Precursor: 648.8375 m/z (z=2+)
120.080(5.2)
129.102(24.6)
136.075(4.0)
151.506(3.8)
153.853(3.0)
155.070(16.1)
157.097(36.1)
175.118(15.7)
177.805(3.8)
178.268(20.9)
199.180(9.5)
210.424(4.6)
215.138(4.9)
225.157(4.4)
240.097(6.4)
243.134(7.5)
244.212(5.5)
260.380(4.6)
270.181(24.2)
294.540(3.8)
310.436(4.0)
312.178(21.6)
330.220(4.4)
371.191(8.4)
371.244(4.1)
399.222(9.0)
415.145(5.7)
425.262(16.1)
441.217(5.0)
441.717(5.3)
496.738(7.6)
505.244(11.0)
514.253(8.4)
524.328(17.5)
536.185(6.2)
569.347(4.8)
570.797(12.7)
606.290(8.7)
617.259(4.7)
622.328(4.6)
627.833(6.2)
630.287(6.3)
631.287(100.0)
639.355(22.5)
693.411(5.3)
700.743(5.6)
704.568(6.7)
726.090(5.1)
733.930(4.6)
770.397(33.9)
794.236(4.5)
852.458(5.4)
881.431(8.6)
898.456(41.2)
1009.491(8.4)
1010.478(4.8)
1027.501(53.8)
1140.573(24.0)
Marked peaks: y1 = 175.12 | y2 = 312.18 | y3 = 425.26 | y4 = 524.33 | y5 = 639.36 | y6 = 770.40 | y7 = 898.46 | y8 = 1027.50 | y8(2+) = 514.25 | y9 = 1140.57 | y9(2+) = 570.80 | b1 = 157.10 | b2 = 270.18 | b3 = 399.22 | y5-17 = 622.33 | y7-17 = 881.43 | y7-17(2+) = 441.22 | y8-18 = 1009.49 | y8-17 = 1010.48 | y8-18(2+) = 505.24 | a1 = 129.10 | internal LE-28 = 215.14 | internal LE = 243.13 | internal LEQ = 371.19 | y7-17(2+)+i = 441.72
Likeliest peptide: [Carbamyl]-ILEQMDVIHR
Est. probability: 85%
Alternative assignments: none of these 15%
Molecular formula: C55H93N17O17S; Calculated mass: 1295.6656 Da; Mass error: -4.0 ppm; Matched intensity: 59%; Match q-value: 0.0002; Protein match: Dipeptidase 1 (Dpep1, P31428); Location: 98-107; Protein's organism: Mus musculus; Measured neutral mass: 1295.660 Da; Order not shown by the fragments: none

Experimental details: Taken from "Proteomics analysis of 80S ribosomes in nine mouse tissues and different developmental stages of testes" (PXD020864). Species sampled: Mus musculus. Sample conditions: material: kidney; time: adult; extract: 80S ribosome (monosome) proteins. Enzyme: trypsin. Peptides were fragmented with HCD and the spectra were recorded on Orbitrap Fusion Lumos.